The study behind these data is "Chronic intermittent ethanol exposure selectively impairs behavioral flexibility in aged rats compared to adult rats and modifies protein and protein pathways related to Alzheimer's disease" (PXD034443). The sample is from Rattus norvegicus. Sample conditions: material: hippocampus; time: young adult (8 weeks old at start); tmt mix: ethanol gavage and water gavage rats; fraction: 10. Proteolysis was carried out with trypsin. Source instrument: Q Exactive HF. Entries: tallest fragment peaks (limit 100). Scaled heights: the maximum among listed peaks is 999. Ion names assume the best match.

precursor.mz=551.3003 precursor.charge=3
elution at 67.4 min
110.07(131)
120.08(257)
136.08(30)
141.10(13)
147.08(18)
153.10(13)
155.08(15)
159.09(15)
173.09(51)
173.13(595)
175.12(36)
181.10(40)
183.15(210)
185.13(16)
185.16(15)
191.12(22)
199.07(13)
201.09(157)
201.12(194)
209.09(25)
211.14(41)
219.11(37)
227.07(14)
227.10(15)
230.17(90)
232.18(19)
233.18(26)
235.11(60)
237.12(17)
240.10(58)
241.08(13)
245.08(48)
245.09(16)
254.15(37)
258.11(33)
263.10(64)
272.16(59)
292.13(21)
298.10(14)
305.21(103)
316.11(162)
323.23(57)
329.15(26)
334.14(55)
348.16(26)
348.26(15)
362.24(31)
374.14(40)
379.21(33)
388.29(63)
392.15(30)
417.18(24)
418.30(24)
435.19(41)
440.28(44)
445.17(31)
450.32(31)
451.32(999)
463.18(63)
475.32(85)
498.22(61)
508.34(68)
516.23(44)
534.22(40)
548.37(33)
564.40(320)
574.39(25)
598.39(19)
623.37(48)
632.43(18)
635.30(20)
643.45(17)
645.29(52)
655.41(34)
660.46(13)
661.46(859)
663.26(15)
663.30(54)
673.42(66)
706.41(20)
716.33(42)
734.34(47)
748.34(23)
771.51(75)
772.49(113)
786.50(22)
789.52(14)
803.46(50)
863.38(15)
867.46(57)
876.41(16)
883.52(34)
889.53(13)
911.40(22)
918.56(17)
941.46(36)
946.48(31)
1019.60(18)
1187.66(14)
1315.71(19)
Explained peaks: 451.32 -> y1+, 564.40 -> y2+, 661.46 -> y3+, 789.52 -> y4+, 918.56 -> y5+, 201.12 -> b2+, 272.16 -> b3+, 516.23 -> b5+, 663.30 -> b6+, 734.34 -> b7+, 863.38 -> b8+, 643.45 -> y3-H2O+, 771.51 -> y4-H2O+, 772.49 -> y4-NH3+, 254.15 -> b3-H2O+, 498.22 -> b5-H2O+, 645.29 -> b6-H2O+, 716.33 -> b7-H2O+, 173.13 -> a2+, 635.30 -> a6+, 173.09 -> int. AE-CO, 183.15 -> int. PI-CO, 185.13 -> int. LA, 191.12 -> int. FA-CO, 201.09 -> int. AE, 211.14 -> int. PI, 219.11 -> int. FA, 227.07 -> int. ED-H2O, 235.11 -> int. DF-CO, 240.10 -> int. EQ-H2O, 245.08 -> int. ED, 258.11 -> int. EQ, 263.10 -> int. DF, 298.10 -> int. AED-H2O, 316.11 -> int. AED, 329.15 -> int. AEQ, 334.14 -> int. DFA, 348.16 -> int. FAE, 374.14 -> int. EDF-H2O, 392.15 -> int. EDF, 463.18 -> int. AEDF, 120.08 -> F immonium, 305.21 -> whole tag
Peptide: SLAEDFAEQPIK[+304.2071] - very high, 99%
Precursor mass error: +0.1 ppm; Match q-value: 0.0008; Organism: Rattus norvegicus